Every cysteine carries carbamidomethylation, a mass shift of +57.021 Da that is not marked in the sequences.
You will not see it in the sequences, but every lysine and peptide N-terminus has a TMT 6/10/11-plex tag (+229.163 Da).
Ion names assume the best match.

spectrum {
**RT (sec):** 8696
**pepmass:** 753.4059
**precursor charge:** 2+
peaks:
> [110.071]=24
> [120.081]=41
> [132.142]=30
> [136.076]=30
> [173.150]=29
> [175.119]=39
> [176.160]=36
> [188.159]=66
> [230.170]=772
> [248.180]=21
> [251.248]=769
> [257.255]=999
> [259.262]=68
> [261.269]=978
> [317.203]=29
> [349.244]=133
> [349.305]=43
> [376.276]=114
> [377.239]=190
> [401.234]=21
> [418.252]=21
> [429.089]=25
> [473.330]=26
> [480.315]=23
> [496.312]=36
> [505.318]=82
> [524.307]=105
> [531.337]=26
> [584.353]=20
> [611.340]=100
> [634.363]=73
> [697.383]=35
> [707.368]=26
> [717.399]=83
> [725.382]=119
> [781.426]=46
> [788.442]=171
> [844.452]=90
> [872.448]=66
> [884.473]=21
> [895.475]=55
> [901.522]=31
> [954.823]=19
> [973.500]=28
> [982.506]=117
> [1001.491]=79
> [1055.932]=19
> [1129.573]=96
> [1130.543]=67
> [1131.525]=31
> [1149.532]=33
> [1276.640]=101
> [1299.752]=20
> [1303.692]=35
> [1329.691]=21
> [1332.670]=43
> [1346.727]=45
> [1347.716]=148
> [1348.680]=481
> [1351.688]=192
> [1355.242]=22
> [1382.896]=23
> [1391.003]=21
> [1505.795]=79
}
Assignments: imm(F) (120.081); whole tag (230.170); a1 (349.244); y1 (376.276); b1 (377.239); a2 (496.312); y2 (505.318); b2 (524.307); b3 (611.340); y3 (634.363); a4 (697.383); b4-H2O (707.368); b4 (725.382); y4 (781.426); a5 (844.452); b5 (872.448); y5 (895.475); a6 (973.500); y6 (982.506); b6 (1001.491); y7 (1129.573); b7 (1130.543); parent (1505.795)
Rank 1: FFSNFEEK
Reliability: almost certain, 99%
Lower-ranked matches: none
Chemical formula: C66[13C]8H106N12[15N]2O19; Calculated mass: 1504.7968 Da; Precursor mass error: +0.3 ppm; Bond coverage: 7 of 7; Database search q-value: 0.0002; Protein: Uncharacterized protein (MGAL_10B015569, A0A8B6ES39); Residues: 271-278; Observed mass: 1504.797 Da; Order taken from the database: none

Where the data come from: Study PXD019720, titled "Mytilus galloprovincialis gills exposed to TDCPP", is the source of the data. The sample is from Mytilus galloprovincialis. Experimental condition: run type: fraction series; material: gills; mixed conditions: control, solvent control (acetone) and TDCPP 10 µg/L at 7 and 28 days; extract: high pH reversed-phase peptide fraction; fraction: fraction 6. The protease here was trypsin. MS/MS acquired on LTQ Orbitrap Elite.